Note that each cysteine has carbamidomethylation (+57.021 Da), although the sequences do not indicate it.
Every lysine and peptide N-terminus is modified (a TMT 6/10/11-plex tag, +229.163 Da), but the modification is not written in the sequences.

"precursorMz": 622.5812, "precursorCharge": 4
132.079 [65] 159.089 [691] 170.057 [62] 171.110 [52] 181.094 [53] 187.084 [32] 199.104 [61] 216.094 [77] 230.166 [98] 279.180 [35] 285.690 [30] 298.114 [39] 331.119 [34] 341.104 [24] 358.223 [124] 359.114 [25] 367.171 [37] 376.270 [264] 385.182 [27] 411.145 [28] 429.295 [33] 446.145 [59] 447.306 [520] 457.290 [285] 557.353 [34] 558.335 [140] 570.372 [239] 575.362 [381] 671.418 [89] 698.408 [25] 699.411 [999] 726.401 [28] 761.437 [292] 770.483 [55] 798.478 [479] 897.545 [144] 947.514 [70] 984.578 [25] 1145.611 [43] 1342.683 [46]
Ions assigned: 159.089 is W immonium, 171.110 is internal-PT-28, 181.094 is internal-PT-18, 199.104 is internal-PT, 216.094 is internal-SQ, 230.166 is cleaved tag, 331.119 is internal-SQD, 358.223 is b1, 359.114 is internal-QDD, 367.171 is internal-PTW-18, 376.270 is y1, 385.182 is internal-PTW, 429.295 is a2, 446.145 is internal-SQDD, 447.306 is y2, 457.290 is b2, 557.353 is y3-18, 558.335 is y3-17, 570.372 is b3, 575.362 is y3, 671.418 is a4, 699.411 is b4, 761.437 is y4, 770.483 is a5, 798.478 is b5, 897.545 is b6, 947.514 is y5, 984.578 is b7, 1145.611 is y7, 1342.683 is b10
Putative IDs: {"QVLEVVSQDDPTWWQAK": "secure"}
PTMs: only the fixed ones
Molecular formula: C108[13C]8H177N25[15N]2O33
Theoretical neutral mass: 2486.3211 Da
Precursor error: -10.2 ppm
Share of listed intensity explained: 94%
Bond coverage: 13 of 16
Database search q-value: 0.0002
Organism: Mus musculus
Observed mass: 2486.296 Da

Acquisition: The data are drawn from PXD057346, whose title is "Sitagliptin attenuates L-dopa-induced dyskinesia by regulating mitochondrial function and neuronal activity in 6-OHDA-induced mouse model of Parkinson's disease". Sample species: Mus musculus. Recorded for this sample: run type: fraction series; material: striatum; mixed conditions: vehicle + L-dopa and sitagliptin + L-dopa; fraction: fraction 03. Proteins were subjected to digestion with trypsin. Run on Orbitrap Exploris 240, fragmented with HCD.